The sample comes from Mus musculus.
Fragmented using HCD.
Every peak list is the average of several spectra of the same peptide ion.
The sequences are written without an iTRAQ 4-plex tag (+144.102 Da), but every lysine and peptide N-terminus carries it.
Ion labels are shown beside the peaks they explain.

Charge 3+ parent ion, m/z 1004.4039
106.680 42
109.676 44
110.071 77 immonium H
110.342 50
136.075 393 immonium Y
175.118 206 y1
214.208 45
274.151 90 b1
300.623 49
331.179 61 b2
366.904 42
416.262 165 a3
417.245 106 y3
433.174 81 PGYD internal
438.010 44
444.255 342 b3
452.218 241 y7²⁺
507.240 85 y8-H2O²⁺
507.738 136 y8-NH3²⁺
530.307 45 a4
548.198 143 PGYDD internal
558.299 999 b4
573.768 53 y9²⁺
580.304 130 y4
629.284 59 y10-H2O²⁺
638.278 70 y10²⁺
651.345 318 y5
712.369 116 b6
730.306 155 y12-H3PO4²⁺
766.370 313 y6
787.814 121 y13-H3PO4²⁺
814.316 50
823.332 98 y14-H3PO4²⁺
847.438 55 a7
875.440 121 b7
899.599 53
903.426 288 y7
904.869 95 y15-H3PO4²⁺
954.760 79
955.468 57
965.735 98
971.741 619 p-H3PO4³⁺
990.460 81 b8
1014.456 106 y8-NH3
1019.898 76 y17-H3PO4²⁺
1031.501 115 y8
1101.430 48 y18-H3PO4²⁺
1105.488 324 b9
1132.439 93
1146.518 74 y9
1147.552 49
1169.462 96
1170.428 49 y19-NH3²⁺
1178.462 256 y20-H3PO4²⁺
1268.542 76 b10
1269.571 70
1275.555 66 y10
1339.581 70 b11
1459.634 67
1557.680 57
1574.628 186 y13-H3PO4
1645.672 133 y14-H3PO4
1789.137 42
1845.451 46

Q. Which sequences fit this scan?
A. EGINPGYDDYADS[Phospho]DEDQHDAYLER
Certainty: near certain
Other possibilities: none

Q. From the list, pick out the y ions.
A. y1, y3, y4, y5, y6, y7, y8, y9 and y10.

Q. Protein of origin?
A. FACT complex subunit SSRP1 (Ssrp1, Q08943), residues 432 to 455.